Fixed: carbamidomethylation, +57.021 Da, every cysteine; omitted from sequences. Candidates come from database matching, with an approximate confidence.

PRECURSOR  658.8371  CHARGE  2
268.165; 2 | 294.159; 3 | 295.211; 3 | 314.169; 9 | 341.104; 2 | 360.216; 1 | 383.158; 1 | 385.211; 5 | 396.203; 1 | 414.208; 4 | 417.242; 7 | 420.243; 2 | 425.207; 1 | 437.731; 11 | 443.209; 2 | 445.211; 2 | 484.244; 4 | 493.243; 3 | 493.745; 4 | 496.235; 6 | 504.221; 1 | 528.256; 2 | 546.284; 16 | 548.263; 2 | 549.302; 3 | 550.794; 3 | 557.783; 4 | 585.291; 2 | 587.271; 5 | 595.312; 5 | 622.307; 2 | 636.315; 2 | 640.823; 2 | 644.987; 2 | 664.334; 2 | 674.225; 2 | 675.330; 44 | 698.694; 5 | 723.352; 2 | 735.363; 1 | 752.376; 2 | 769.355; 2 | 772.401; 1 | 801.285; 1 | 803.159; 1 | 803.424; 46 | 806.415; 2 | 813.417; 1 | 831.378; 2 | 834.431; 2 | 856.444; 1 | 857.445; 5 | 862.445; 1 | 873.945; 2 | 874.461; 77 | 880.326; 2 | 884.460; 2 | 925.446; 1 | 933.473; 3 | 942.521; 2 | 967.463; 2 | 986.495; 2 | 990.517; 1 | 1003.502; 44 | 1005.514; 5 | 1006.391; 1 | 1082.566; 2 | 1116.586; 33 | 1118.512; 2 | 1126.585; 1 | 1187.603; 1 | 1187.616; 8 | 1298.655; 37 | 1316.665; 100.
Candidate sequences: {"EALEAKEELER": "99%"}
PTMs: none
Calculated monoisotopic mass: 1315.6620 Da
Explained intensity: 72%
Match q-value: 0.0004
Source protein: Myosin-11 (Myh11, O08638)
Protein positions: 1494-1504
Organism: Mus musculus
Precursor neutral mass: 1315.660 Da
Cleavage: one end was not made by the enzyme
Ions assigned: 314.169 is b3 | 417.242 is y3 | 425.207 is b4-H2O | 437.731 is y7++ | 443.209 is b4 | 493.243 is y8-H2O++ | 493.745 is y8-NH3++ | 496.235 is b5-H2O | 546.284 is y4 | 675.330 is y5 | 803.424 is y6 | 856.444 is y7-H2O | 857.445 is y7-NH3 | 874.461 is y7 | 1003.502 is y8 | 1116.586 is y9 | 1187.616 is y10 | 1316.665 is parent

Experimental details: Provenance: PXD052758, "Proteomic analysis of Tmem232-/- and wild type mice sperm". Sample organism: Mus musculus. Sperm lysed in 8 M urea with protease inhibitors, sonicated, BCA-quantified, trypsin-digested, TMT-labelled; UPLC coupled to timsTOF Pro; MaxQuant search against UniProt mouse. Recorded for this sample: material: sperm from caudal epididymis; time: 8 weeks old; multiplexed genotypes: Tmem232 knockout and wild type. The proteins underwent trypsin digestion. These spectra were measured on timsTOF Pro. Processing: isotope clusters collapsed and converted to charge 1; other peaks left as measured.